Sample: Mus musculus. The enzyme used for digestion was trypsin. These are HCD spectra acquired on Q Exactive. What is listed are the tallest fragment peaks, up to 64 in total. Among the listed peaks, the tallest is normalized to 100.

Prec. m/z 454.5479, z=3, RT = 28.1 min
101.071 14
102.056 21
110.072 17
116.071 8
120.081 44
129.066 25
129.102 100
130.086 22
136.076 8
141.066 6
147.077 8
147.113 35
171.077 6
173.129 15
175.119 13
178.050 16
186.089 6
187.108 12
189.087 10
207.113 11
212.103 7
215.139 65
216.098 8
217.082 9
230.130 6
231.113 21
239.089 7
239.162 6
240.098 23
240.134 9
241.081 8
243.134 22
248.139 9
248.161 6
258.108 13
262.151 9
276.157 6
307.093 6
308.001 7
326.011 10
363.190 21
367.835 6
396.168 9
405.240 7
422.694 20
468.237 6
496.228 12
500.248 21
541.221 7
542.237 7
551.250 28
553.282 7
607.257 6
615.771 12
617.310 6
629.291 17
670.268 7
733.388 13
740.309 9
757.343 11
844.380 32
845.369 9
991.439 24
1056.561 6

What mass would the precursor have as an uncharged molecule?
With 1.00728 as the proton mass, (m/z − 1.00728) × 3 = 1360.622 Da.

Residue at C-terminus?
K (lysine).

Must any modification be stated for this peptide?
Negative.

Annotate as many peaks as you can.
y1-H2O at 129.102; a2 at 215.139; imm(F) at 120.081; y1 at 147.113; y7 at 844.380; y9-H2O++ at 551.250; y8 at 991.439; internal-EQ-H2O at 240.098; y1-NH3 at 130.086; b2 at 243.134; y4 at 500.248; imm(E) at 102.056; y3 at 363.190; y7++ at 422.694; y5 at 629.291; imm(H) at 110.072; imm(Q) at 101.071; internal-EQ at 258.108; y8++ at 496.228; y10-H2O++ at 615.771; y6 at 757.343; internal-SE-CO at 189.087; y6-NH3 at 740.309; internal-SE at 217.082; b7-NH3 at 845.369; internal-SQ at 216.098; y2 at 276.157

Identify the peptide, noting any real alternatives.
IEQFSQEHSEK
How sure: secure

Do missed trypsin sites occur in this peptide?
No.

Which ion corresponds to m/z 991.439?
Identity of m/z 991.439: y8 - the last 8 residues (FSQEHSEK), charge 1+.

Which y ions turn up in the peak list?
y1, y2, y3, y4, y5, y6, y7 and y8.